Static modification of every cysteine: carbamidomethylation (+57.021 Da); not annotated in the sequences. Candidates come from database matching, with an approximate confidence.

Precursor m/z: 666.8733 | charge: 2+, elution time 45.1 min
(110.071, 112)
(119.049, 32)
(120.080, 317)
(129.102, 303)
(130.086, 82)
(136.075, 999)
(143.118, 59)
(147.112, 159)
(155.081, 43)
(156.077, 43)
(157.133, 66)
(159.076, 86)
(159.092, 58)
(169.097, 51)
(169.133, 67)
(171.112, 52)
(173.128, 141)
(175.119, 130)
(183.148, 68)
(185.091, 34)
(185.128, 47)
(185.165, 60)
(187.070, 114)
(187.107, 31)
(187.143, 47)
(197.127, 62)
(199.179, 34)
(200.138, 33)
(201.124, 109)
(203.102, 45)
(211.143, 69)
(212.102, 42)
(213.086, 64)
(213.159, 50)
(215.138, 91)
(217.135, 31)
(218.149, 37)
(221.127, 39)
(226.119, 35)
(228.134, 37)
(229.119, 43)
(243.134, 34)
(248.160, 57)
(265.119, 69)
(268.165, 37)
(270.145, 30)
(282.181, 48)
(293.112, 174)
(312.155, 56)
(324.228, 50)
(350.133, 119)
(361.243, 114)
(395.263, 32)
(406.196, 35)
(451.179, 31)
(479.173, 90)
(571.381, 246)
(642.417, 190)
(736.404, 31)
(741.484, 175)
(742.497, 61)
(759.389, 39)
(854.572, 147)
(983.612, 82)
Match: DAYELVAPILTK
Confidence in the match: weak
Other candidates: DAYELVAPLLTK [weak]
Leucine and isoleucine cannot be told apart here.
Neutral mass: 1331.732 Da
Fragment annotation (first sequence): {"immonium Y": 136.075, "y1-H2O+": 129.102, "y5+": 571.381, "y6+": 642.417, "y7+": 741.484, "internal-YE": 293.112, "y1+": 147.112, "y8+": 854.572, "b3+": 350.133, "y3+": 361.243, "b2+": 187.070, "internal-LT": 215.138, "b4+": 479.173, "a2+": 159.076, "y1-NH3+": 130.086, "y9+": 983.612, "internal-YE-CO": 265.119, "internal-PI": 211.143, "internal-PI-CO": 183.148, "internal-LT-H2O": 197.127, "internal-LV-CO": 185.165, "internal-VA-CO": 143.118, "y2+": 248.160, "internal-VA": 171.112, "internal-AP": 169.097, "internal-LV": 213.159, "internal-PIL": 324.228, "internal-API": 282.181, "internal-LT-CO": 187.143, "internal-VAP": 268.165, "internal-YEL": 406.196, "internal-EL": 243.134, "internal-APIL": 395.263, "a4+": 451.179}

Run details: Recorded for this sample: organism: human gut metagenome; material: feces (ex vivo cultured gut microbiota). Peptides were generated by digestion with trypsin. Spectra were recorded on Orbitrap Exploris 480 using HCD fragmentation.